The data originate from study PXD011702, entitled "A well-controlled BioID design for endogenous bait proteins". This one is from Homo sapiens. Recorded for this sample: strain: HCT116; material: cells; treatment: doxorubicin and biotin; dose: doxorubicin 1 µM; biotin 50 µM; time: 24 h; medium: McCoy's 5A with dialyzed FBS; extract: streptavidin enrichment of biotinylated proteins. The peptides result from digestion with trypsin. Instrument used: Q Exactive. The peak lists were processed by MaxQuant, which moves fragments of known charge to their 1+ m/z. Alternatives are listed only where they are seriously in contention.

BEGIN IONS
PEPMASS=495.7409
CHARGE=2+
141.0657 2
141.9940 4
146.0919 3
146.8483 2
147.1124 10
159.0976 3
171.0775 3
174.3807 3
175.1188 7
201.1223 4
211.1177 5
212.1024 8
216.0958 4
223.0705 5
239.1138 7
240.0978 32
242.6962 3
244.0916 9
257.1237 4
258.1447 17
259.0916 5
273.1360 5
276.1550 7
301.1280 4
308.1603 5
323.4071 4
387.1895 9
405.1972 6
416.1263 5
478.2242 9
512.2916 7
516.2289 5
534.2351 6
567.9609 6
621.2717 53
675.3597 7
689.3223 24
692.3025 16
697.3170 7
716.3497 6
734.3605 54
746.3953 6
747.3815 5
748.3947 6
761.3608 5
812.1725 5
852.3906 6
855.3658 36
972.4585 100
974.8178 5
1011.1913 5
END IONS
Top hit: QQLSEEEK
Probability: 0.99
Modifications: none | Elemental formula: C40H67N11O18 | Mass error: +0.7 ppm | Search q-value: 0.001 | Source protein: RNA polymerase-associated protein LEO1 (LEO1, Q8WVC0) | Organism: Homo sapiens | Stretches of unproven order: none
Annotation: 147.1124 [y1]; 239.1138 [b2-H2O]; 240.0978 [b2-NH3]; 257.1237 [b2]; 258.1447 [y2-H2O]; 276.1550 [y2]; 387.1895 [y3-H2O]; 405.1972 [y3]; 516.2289 [y4-H2O]; 534.2351 [y4]; 621.2717 [y5]; 697.3170 [b6-H2O]; 716.3497 [y6-H2O]; 734.3605 [y6]